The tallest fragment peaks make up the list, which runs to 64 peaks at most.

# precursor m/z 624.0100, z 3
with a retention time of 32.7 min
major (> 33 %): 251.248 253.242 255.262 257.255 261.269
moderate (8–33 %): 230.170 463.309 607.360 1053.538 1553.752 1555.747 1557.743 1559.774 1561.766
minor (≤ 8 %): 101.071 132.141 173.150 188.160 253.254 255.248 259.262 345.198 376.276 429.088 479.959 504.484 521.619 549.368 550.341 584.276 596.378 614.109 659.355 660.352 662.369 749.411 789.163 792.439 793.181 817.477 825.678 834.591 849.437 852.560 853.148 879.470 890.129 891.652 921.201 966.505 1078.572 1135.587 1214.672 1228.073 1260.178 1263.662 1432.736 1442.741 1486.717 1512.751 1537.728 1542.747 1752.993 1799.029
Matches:
#1 [+229.1629]-DK[+229.1629]DSSSGQGSSK[+229.1629] (90%)
Chemical formula: C68[13C]12H135N18[15N]3O29
Backbone bonds with an ion: 10 of 11
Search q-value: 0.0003
Source protein: MADS-box transcription enhancer factor 2A (MGAL_10B044649, A0A8B6FEN9)
Organism: Mytilus galloprovincialis
Measured neutral mass: 1869.008 Da
Fragment ions:
376.28  y1
463.31  y2
550.34  y3
607.36  y4
792.44  y6
879.47  y7
966.51  y8
1053.54  y9
345.20  b1
817.48  b3
1078.57  b6
1135.59  b7
1263.66  b8
101.07  imm. Q
230.17  whole tag

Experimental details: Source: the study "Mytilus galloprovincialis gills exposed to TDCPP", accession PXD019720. The sample originates from Mytilus galloprovincialis. Recorded for this sample: run type: fraction series; material: gills; mixed conditions: control, solvent control (acetone) and TDCPP 10 µg/L at 7 and 28 days; extract: high pH reversed-phase peptide fraction; fraction: fraction 4. Proteolytic enzyme: trypsin. The spectra were recorded on LTQ Orbitrap Elite.